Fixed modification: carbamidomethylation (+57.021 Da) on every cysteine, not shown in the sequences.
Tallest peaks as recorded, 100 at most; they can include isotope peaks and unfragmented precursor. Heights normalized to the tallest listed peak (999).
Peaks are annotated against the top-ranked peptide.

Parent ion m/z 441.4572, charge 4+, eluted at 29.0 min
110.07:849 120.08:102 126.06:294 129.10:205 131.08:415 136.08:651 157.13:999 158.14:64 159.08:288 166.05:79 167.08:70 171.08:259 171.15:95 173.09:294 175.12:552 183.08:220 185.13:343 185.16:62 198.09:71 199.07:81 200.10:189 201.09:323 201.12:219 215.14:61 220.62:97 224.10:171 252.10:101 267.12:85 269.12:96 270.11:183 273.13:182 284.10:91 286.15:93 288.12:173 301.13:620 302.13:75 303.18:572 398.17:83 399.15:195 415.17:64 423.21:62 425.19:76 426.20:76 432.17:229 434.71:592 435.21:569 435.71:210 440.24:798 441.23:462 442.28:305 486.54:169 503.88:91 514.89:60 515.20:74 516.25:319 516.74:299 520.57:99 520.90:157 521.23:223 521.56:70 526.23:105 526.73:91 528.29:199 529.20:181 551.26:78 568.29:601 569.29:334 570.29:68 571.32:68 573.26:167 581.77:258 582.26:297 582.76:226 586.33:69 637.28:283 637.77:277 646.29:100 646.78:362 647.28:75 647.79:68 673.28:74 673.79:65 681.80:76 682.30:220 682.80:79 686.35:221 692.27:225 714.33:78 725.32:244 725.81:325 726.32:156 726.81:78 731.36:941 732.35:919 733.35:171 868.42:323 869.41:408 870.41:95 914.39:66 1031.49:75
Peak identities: 175.12 = y1, 303.18 = y2, 220.62 = y3^2, 568.29 = y4, 731.36 = y5, 868.42 = y6, 434.71 = y6^2, 1031.49 = y7, 516.25 = y7^2, 581.77 = y8^2, 646.29 = y9^2, 681.80 = y10^2, 725.32 = y11^2, 185.13 = b2, 286.15 = y2-NH3, 423.21 = y3-NH3, 551.26 = y4-NH3, 714.33 = y5-NH3, 573.26 = y8-NH3^2, 637.28 = y9-H2O^2, 637.77 = y9-NH3^2, 673.28 = y10-NH3^2, 157.13 = a2, 131.08 = int(SA-CO), 159.08 = int(SA), 173.09 = int(AE-CO), 183.08 = int(AE-H2O), 200.10 = int(AQ), 201.09 = int(AE), 270.11 = int(SAE-H2O), 273.13 = int(YH-CO), 288.12 = int(SAE), 301.13 = int(YH), 432.17 = int(MYH), 110.07 = imm. H, 136.08 = imm. Y, 158.14 = a2 13C, 302.13 = int(YH) 13C, 435.21 = y6^2 13C, 435.71 = y6^2 13C2, 673.79 = y10-NH3^2 13C, 682.30 = y10^2 13C, 682.80 = y10^2 13C2, 725.81 = y11^2 13C, 726.32 = y11^2 13C2
Candidate sequences:
#1 LAQSAEMYHYQHQR isolated at M+1 (0.90)
Molecular formula: C76H112N24O23S
From protein: Neural proliferation differentiation and control protein 1 (NPDC1, Q9NQX5)
Observed mass: 1761.800 Da (M+1 peak)

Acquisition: Sample: Homo sapiens. Cleavage enzyme: trypsin. Dissociation method: HCD.